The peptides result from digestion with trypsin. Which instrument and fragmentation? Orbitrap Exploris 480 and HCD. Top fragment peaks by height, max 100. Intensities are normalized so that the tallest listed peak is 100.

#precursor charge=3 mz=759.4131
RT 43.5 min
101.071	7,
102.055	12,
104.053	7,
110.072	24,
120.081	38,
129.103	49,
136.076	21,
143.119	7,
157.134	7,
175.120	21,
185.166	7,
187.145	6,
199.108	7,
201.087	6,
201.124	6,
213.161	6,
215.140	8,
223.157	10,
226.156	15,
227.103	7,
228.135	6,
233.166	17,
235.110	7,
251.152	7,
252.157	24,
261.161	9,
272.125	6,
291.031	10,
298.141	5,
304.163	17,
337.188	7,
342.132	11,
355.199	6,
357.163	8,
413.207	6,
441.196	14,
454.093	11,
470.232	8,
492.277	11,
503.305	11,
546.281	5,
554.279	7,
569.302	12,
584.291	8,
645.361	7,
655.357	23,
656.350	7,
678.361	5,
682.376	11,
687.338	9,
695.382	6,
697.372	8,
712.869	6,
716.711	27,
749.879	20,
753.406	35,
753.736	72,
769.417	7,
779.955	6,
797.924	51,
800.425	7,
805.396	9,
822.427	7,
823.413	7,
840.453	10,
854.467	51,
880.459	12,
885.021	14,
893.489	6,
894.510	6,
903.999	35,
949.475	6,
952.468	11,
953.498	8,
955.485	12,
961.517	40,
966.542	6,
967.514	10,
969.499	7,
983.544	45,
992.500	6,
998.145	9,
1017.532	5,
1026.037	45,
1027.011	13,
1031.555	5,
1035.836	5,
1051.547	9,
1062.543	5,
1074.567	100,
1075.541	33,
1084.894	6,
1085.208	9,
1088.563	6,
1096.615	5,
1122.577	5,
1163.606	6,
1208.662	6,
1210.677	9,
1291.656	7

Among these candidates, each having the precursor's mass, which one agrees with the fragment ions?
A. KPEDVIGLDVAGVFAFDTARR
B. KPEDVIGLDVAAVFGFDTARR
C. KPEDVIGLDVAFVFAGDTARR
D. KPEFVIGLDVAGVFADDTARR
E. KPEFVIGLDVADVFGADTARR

B, KPEDVIGLDVAAVFGFDTARR. The b and y ions that match come to 19 for A, 22 for B, 19 for C, 10 for D and 10 for E.

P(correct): 99%
Assigned peaks: 175.120 (y1+), 503.305 (y4+), 252.157 (y4++), 822.427 (y7+), 969.499 (y8+), 655.357 (y12++), 712.869 (y13++), 769.417 (y14++), 797.924 (y15++), 854.467 (y16++), 903.999 (y17++), 961.517 (y18++), 1026.037 (y19++), 1074.567 (y20++), 716.711 (y20+++), 226.156 (b2+), 355.199 (b3+), 470.232 (b4+), 569.302 (b5+), 682.376 (b6+), 967.514 (b9+), 1208.662 (b12+), 1051.547 (b20++), 805.396 (y7-NH3+), 952.468 (y8-NH3+), 1122.577 (y10-NH3+), 1017.532 (y19-NH3++), 337.188 (b3-H2O+), 227.103 (b4-NH3++), 645.361 (b13-H2O++), 753.406 (precursor-H2O+++), 753.736 (precursor-NH3+++), 185.166 (internal-VI-CO), 213.161 (internal-VI), 342.132 (internal-PED), 102.055 (imm(E)), 120.081 (imm(F))